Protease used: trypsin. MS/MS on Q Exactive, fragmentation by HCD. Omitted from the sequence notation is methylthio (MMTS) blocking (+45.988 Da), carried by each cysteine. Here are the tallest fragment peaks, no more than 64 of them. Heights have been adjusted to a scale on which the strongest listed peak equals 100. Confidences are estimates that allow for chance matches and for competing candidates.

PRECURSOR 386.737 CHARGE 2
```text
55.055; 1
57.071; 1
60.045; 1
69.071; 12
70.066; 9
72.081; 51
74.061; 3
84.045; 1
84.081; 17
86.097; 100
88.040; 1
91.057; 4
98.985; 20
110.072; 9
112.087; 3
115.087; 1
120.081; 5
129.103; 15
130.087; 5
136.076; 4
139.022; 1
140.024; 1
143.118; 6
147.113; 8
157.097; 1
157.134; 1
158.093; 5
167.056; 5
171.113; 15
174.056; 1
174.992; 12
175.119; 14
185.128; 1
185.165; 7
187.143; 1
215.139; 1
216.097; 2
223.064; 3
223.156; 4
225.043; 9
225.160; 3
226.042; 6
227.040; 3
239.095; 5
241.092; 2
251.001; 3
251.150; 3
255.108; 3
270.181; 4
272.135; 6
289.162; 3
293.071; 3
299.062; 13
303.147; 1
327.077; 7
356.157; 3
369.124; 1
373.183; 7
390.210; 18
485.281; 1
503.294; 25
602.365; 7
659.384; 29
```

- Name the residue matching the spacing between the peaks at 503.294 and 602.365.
  The observed gap, 99.071, agrees with the residue mass of valine (V), 99.068.

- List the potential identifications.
  - IGVITNR (99%)

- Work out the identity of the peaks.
  175.119 y1+ | 289.162 y2+ | 390.210 y3+ | 503.294 y4+ | 602.365 y5+ | 659.384 y6+ | 171.113 b2+ | 270.181 b3+ | 158.093 y1-NH3+ | 272.135 y2-NH3+ | 373.183 y3-NH3+ | 485.281 y4-H2O+ | 143.118 a2+ | 129.103 internal GV-CO | 157.097 internal GV | 187.143 internal IT-CO | 215.139 internal IT | 216.097 internal TN | 72.081 immonium V | 74.061 immonium T | 86.097 immonium L/I | 112.087 immonium R-NH3

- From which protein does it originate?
  Small ribosomal subunit protein eS4, X isoform (RPS4X, P62701), residues 192 to 198.

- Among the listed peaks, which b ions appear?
  b2 and b3.

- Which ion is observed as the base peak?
  The annotation at m/z 86.097 is immonium L/I, which stands for the immonium ion of leucine or isoleucine.